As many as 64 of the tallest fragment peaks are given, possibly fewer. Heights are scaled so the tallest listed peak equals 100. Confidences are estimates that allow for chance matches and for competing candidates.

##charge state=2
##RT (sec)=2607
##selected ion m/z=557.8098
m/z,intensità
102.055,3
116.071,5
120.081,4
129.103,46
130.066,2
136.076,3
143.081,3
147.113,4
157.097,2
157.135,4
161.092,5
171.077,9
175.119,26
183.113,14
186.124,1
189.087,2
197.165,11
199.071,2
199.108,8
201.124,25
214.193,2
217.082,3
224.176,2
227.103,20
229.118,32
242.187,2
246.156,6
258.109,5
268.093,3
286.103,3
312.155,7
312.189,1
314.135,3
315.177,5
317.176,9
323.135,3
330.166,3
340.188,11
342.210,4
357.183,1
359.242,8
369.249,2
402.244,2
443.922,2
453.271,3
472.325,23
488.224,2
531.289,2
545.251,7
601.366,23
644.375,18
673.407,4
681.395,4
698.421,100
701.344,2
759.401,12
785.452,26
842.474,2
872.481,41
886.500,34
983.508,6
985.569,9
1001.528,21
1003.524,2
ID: LDTSPEILAR
Confidence: 99%
Modified residues: none | Formula: C48H83N13O17 | Calculated mass: 1113.6030 Da | Precursor error: +1.8 ppm | Intensity explained: 64% | Bond coverage: 9 of 9 | Protein: Peptidase T (pepT, A0A0B7GVF1) | Protein positions: 332-341
Assigned peaks: {"y6": 698.421, "y8": 886.500, "b2": 229.118, "y1": 175.119, "y7": 785.452, "a2": 201.124, "y4": 472.325, "y5": 601.366, "y9": 1001.528, "int PE": 227.103, "int PEI": 340.188, "int TS-H2O": 171.077, "y3": 359.242, "int PE-CO": 199.108, "b3-H2O": 312.155, "y9-H2O": 983.508, "y2": 246.156, "int TS-CO": 161.092, "y3-NH3": 342.210, "y6-NH3": 681.395, "int SPE": 314.135, "b3": 330.166, "immonium E": 102.055, "int PEIL": 453.271, "int DT": 217.082, "int DT-H2O": 199.071, "int TS": 189.087}
Likely interfering peptide: KIIDLENIR (2+, m/z 557.34): b2 242.187, y3 402.244, y4 531.289, y5 644.375, y6 759.401, y7 872.481, y8 985.569

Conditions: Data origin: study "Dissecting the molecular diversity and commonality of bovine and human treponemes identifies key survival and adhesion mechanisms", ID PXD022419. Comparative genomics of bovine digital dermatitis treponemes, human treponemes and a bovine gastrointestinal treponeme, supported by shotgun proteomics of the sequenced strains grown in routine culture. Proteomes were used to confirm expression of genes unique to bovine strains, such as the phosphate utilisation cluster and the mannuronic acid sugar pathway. The sample: material: cell pellet. Proteins were digested with trypsin. The mass spectrometer was Q Exactive.